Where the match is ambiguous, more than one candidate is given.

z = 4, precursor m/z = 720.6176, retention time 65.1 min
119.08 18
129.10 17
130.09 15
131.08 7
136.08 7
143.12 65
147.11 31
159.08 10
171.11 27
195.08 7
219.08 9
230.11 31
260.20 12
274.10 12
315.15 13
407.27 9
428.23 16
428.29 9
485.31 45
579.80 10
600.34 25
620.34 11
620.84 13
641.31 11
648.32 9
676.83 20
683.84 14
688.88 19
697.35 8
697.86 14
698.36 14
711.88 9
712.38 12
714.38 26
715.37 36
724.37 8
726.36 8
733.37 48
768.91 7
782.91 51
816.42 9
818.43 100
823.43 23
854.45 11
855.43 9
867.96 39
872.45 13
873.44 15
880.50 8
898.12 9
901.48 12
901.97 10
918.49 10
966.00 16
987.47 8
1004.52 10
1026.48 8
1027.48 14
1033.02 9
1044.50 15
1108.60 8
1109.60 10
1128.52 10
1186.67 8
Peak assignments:
147.11 → y1
260.20 → y2
428.29 → y4
485.31 → y5
600.34 → y6
714.38 → y7
872.45 → y9
987.47 → y10
1044.50 → y11
171.11 → b2
724.37 → b7
683.84 → b12++
733.37 → b13++
782.91 → b14++
818.43 → b15++
867.96 → b16++
918.49 → b17++
1004.52 → b19++
1033.02 → b20++
129.10 → y1-H2O
130.09 → y1-NH3
697.35 → y7-NH3
1026.48 → y11-H2O
1027.48 → y11-NH3
1128.52 → y12-NH3
143.12 → a2
131.08 → TG-CO internal
159.08 → TG internal
274.10 → TGD internal
Sequences that fit:
  GIIDSTHTEQRQVVAVTGDGTNDGPALK	99%
Modified residues: none
Calculated mass: 2878.4421 Da
Organism: Mus musculus
Observed mass: 2878.441 Da

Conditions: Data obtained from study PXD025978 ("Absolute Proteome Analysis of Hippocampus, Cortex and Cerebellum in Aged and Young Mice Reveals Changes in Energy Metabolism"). The material is from Mus musculus. Experimental condition: strain: C57BL/10J; extract: SDS lysate, MED FASP LysC and trypsin digest. Enzymatic digestion was performed using trypsin. The instrument in this experiment was Q Exactive HF; ions were fragmented by HCD.